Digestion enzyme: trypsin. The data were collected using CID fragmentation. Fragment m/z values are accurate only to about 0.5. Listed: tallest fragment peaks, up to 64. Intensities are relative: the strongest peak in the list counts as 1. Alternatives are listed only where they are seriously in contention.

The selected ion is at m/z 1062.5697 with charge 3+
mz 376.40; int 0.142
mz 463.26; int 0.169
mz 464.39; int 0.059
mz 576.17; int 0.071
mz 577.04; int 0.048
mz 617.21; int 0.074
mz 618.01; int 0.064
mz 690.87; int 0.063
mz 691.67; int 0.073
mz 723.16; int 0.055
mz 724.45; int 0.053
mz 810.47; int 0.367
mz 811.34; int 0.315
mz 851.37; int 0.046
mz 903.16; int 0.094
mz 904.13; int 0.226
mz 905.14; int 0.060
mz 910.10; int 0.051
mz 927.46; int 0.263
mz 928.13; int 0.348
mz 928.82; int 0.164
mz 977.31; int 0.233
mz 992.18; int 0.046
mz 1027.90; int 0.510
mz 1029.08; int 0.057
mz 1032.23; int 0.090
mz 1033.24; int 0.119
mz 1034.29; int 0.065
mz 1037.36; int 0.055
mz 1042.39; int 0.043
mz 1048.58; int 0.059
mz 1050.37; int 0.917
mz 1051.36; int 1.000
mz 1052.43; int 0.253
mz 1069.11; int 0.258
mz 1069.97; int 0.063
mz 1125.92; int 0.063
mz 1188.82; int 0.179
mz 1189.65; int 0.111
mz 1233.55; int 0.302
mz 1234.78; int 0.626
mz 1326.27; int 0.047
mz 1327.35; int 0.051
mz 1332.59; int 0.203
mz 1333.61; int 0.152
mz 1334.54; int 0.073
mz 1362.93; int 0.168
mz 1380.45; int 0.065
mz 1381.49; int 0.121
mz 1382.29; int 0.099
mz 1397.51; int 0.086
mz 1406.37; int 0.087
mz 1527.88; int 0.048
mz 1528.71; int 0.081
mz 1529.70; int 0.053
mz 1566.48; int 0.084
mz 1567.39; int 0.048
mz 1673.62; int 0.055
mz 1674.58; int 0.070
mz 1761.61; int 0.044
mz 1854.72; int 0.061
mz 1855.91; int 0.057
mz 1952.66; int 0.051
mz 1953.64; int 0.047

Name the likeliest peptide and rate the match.
[+229.1629]-SGSLEFSIPGQPNDFFPVQVSFISK[+229.1629]
Certainty: almost certain
Not ruled out: none in contention

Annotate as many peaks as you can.
1050.37 [b8], 810.47 [y5], 1233.55 [y9], 927.46 [y14++], 977.31 [b16++], 1332.59 [b11], 1188.82 [b20++], 463.26 [y2], 1333.61 [b11 isotope], 376.40 [y1], 903.16 [b15++], 617.21 [y9++], 576.17 [y3], 690.87 [y10++], 464.39 [y2 isotope], 1037.36 [y7], 1527.88 [y11]

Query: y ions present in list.
y1, y2, y3, y5, y7, y9, y10, y11 and y14.

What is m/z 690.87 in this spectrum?
m/z 690.87 corresponds to y10++, i.e. the last 10 residues (FPVQVSFISK), charge 2+.